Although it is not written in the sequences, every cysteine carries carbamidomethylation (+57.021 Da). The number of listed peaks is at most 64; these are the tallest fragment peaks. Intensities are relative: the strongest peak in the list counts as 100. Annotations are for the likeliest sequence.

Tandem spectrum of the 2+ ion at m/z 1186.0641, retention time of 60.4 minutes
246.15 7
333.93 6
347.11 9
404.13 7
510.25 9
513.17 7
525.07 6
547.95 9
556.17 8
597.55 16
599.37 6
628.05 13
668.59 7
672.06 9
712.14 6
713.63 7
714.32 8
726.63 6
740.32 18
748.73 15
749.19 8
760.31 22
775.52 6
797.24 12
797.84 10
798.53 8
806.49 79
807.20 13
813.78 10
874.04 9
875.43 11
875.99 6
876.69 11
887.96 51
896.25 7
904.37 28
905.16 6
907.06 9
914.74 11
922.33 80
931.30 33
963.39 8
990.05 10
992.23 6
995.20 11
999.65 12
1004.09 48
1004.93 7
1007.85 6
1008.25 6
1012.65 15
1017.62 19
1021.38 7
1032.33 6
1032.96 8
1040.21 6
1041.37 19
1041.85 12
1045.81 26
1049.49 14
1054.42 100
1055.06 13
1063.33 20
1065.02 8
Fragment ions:
y2	246.15
y3	347.11
y4	510.25
y5	597.55
y6	760.31
y7	875.43
y8	1012.65
y16(2+)	1008.25
b5	513.17
b7	775.52
b8	904.37
b9	1017.62
b14(2+)	806.49
b15(2+)	887.96
b16(2+)	931.30
Candidate: GEAVRDFEIIDNHDYSYTVK
Probability correct: 99%
Calculated monoisotopic mass: 2370.1128 Da; Bond coverage: 12 of 19; Protein's organism: Mus musculus

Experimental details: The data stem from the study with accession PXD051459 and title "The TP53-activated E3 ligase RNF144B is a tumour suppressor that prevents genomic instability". Species of origin: Mus musculus. Sample conditions: material: oncogene-expressing (E1A, HRas G12V) mouse embryonic fibroblasts; genotype: control shRNA (Renilla); medium: DMEM with 10% FBS. Protein cleavage by trypsin. Mass spectrometer Orbitrap Eclipse, fragmentation HCD. The fragment scans are low resolution (about ±0.5 m/z).